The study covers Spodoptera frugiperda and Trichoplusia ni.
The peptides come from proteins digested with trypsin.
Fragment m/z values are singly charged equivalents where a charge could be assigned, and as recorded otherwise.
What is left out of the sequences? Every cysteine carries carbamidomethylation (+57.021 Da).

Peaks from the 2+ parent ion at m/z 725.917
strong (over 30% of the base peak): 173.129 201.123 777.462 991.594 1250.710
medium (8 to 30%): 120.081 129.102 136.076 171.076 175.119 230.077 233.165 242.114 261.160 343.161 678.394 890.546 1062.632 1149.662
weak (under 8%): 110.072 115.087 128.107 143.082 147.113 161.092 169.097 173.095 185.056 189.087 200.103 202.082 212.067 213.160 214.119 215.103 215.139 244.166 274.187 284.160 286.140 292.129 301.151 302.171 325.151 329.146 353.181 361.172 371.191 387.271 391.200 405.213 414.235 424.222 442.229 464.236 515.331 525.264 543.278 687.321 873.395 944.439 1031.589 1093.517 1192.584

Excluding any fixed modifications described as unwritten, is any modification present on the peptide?
Negative.

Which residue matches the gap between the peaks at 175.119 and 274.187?
A residue mass of 99.068, that of valine (V), matches the observed gap of 99.068.

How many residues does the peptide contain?
13 residues in total.

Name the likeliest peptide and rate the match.
TVTSATIVYQLVR, probability 0.99

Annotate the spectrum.
175.119 → y1
274.187 → y2
387.271 → y3
515.331 → y4
678.394 → y5
777.462 → y6
890.546 → y7
991.594 → y8
1062.632 → y9
1149.662 → y10
1250.710 → y11
201.123 → b2
302.171 → b3
284.160 → b3-H2O
371.191 → b4-H2O
442.229 → b5-H2O
543.278 → b6-H2O
173.129 → a2
161.092 → int TS-CO
171.076 → int TS-H2O
189.087 → int TS
213.160 → int IV
215.139 → int TI
292.129 → int YQ
361.172 → int TSAT
391.200 → int VYQ
405.213 → int YQL
136.076 → Imm-Y